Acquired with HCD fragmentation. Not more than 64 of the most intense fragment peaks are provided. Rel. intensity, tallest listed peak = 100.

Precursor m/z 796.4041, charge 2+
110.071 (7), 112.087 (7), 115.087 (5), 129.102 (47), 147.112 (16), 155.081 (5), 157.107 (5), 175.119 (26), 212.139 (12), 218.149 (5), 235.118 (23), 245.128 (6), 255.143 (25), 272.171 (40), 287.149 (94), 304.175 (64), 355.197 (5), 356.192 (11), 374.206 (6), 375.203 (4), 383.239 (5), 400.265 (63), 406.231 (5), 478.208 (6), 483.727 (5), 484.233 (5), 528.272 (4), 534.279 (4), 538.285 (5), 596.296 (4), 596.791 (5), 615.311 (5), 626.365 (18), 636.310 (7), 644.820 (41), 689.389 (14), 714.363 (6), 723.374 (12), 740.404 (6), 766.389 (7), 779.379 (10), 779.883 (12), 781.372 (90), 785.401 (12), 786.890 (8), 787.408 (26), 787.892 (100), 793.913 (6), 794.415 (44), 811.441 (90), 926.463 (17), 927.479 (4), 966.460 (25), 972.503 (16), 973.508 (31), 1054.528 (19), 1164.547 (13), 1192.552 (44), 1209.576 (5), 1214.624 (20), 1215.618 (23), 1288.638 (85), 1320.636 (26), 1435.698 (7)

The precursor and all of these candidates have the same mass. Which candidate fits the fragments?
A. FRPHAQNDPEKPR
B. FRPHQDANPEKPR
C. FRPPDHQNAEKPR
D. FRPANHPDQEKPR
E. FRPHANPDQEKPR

Final answer: B, FRPHQDANPEKPR. Tally of matched b and y ions: 14 for A, 19 for B, 9 for C, 10 for D and 12 for E.

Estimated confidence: 0.99
What each peak is:
- parent-NH3++, 787.892
- b2-NH3, 287.149
- b6, 781.372
- y7, 811.441
- y11, 1288.638
- b2, 304.175
- y3, 400.265
- y7-NH3, 794.415
- b10, 1192.552
- y11++, 644.820
- y2, 272.171
- parent-H2O++, 787.408
- y1, 175.119
- b11, 1320.636
- b8, 966.460
- y2-NH3, 255.143
- internal PH, 235.118
- y9, 1054.528
- y5, 626.365
- y8, 926.463
- a10, 1164.547
- y6-NH3, 723.374
- immonium R-NH3, 112.087
- y11-NH3++, 636.310
- immonium H, 110.071
- y12-NH3++, 714.363
- y6, 740.404
- y1-H2O, 157.107
- b4, 538.285
- internal PEK, 355.197
- y3-NH3, 383.239
- b8++ M+1, 484.233
- y7++, 406.231
- b8++, 483.727
- y10++, 596.296